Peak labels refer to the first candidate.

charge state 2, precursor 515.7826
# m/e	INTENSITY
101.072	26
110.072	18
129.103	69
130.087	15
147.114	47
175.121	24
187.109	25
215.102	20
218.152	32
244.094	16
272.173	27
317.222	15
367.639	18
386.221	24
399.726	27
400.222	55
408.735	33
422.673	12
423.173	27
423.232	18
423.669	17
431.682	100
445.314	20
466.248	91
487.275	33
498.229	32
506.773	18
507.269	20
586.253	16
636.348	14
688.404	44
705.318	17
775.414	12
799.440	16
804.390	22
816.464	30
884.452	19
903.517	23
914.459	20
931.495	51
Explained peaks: 147.114 y1 +K | 218.152 y2 +A | 317.222 y3 +V | 445.314 y4 +K | 688.404 y6 +NE | 816.464 y7 +Q | 408.735 y7++ | 931.495 y8 +D | 466.248 y8++ | 215.102 b2 +VD | 586.253 b5 +QNE | 884.452 b8 +KVA | 129.103 y1-H2O | 130.087 y1-NH3 | 799.440 y7-NH3 | 399.726 y7-H2O++ | 400.222 y7-NH3++ | 914.459 y8-NH3 | 187.109 a2 | 506.773 precursor-H2O++ | 507.269 precursor-NH3++ | 244.094 internal DQ | 101.072 imm. Q
Plausible peptides: {"VDQNEKVAK": "99%"}
Modifications: none
Chemical formula: C43H75N13O16
Calculated monoisotopic mass: 1029.5455 Da
Precursor error: +5.0 ppm
Neutral mass: 1029.551 Da
Peptide ends: one end was not made by the enzyme
Order not fixed by the main ion series: N4-E5

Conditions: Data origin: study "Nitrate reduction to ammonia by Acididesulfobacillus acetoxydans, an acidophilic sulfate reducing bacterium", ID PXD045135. The origin of the sample is Acididesulfobacillus acetoxydans. Experimental condition: strain: DSM 29876; material: cells; medium: anoxic basal medium with glycerol and yeast extract; time: mid-exponential phase; treatment: sulfate as electron acceptor (20 mM sulfate). For digestion, trypsin was used. Acquisition: HCD on Orbitrap Exploris 480.